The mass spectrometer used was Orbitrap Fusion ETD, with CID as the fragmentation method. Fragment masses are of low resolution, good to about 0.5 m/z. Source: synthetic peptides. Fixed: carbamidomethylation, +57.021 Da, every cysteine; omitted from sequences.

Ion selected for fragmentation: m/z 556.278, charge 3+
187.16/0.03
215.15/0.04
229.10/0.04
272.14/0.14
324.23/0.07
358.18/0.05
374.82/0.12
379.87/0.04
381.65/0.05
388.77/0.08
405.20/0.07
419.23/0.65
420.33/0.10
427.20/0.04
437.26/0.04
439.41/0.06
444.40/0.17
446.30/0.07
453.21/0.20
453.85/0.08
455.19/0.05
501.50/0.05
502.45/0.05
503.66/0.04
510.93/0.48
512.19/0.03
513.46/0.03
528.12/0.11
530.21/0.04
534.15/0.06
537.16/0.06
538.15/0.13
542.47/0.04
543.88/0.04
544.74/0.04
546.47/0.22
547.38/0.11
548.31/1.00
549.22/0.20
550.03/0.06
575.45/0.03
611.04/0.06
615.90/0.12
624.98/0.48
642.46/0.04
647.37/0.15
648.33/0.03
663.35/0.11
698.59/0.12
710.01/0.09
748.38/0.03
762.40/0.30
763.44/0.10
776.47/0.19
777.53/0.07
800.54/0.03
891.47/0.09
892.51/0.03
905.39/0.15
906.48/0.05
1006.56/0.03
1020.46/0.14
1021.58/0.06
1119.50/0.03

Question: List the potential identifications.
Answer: TFREEIEDVEFPR (confidence 0.99)

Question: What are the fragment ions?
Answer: y2 272.14, y3 419.23, y4 548.31, y5 647.37, y5^2 324.23, y6 762.40, y6^2 381.65, y7 891.47, y7^2 446.30, y11^2 710.01, b3 405.20, b4 534.15, b5 663.35, b6 776.47, b6^2 388.77, b7 905.39, b7^2 453.21, b8 1020.46, b8^2 510.93, b9 1119.50, b10^2 624.98, b11^2 698.59, y4-18 530.21, b7-18^2 444.40, b10-18^2 615.90, y3 13C 420.33, y4 13C 549.22, y5 13C 648.33, y6 13C 763.44, b6 13C 777.53, y7 13C 892.51, b7 13C 906.48, b8 13C 1021.58

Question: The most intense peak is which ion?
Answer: The ion y4 accounts for m/z 548.31: the last 4 residues (EFPR), charge 1+.